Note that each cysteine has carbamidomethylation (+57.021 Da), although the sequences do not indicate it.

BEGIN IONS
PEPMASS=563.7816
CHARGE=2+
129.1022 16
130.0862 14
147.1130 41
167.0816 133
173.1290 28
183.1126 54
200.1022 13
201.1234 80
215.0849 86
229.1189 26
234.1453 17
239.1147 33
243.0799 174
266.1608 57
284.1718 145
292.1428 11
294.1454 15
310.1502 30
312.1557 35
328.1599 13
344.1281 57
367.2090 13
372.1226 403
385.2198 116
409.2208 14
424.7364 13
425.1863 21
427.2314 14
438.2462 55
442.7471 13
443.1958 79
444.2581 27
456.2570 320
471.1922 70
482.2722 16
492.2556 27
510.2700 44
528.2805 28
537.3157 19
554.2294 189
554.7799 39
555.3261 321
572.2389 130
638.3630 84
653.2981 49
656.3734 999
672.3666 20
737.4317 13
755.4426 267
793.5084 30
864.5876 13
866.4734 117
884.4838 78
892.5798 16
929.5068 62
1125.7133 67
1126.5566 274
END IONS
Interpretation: [-17.0265]-QMEVTVATHK (99%)
Molecular formula: C48H79N13O16S; Mass error: -0.2 ppm; Bonds covered: 8 of 9; Taxon: Trichoplusia ni; Neutral mass: 1125.549 Da; Order taken from the database: Q1-M2
Peak identities: y1 = 147.1130, y2 = 284.1718, y3 = 385.2198, y4 = 456.2570, y5 = 555.3261, y6 = 656.3734, y7 = 755.4426, y8 = 884.4838, y8^2 = 442.7471, b2 = 243.0799, b3 = 372.1226, b4 = 471.1922, b5 = 572.2389, y1-18 = 129.1022, y1-17 = 130.0862, y2-18 = 266.1608, y3-18 = 367.2090, y4-18 = 438.2462, y5-18 = 537.3157, y6-18 = 638.3630, y7-18 = 737.4317, y8-18 = 866.4734, b5-18 = 554.2294, b6-18 = 653.2981, a2 = 215.0849, a3 = 344.1281, a4 = 443.1958, precursor-18^2 = 554.7799, precursor = 1126.5566, int(VT-28) = 173.1290, int(VT-18) = 183.1126, int(VT) = 201.1234, int(EV) = 229.1189, int(TH) = 239.1147, int(ATH-18) = 292.1428, int(ATH) = 310.1502, int(VATH) = 409.2208

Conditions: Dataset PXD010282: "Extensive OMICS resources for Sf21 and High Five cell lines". Species listed for the study: Spodoptera frugiperda and Trichoplusia ni. Proteins were cut into peptides with trypsin. Fragments with a clear isotope pattern were recalculated as singly charged ions.